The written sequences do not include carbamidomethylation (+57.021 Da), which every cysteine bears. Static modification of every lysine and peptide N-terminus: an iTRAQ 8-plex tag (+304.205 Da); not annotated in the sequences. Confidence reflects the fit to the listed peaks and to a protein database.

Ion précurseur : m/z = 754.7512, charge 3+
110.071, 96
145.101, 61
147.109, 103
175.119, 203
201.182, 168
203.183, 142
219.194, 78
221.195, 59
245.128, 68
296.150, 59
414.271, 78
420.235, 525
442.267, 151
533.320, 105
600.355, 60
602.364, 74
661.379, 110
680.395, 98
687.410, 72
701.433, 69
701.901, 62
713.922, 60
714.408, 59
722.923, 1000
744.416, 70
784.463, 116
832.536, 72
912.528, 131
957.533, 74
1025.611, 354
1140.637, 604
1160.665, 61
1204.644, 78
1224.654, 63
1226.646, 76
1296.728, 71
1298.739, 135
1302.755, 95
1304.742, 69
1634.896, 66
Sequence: HWPFMVVNDAGRPK
Confidence: 0.90
Modified residues: only the fixed ones
Calculated monoisotopic mass: 2261.2353 Da
Precursor error: -1.6 ppm
Backbone bonds with an ion: 4 of 13
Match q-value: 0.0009
Measured neutral mass: 2261.232 Da
Annotated peaks: 832.536 -> y5 | 1160.665 -> y8 | 1634.896 -> y12 | 442.267 -> b1 | 414.271 -> a1 | 600.355 -> a2 | 110.071 -> imm H

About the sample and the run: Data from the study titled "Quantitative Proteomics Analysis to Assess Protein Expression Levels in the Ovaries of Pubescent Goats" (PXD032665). organism=Capra hircus. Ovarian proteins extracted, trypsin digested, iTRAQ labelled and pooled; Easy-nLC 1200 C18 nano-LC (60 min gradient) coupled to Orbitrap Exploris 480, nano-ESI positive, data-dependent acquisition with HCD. Sample details: strain: Anhui white goat; material: ovary; itraq mix: prepubertal and pubertal ovaries. Enzyme used for proteolysis: trypsin.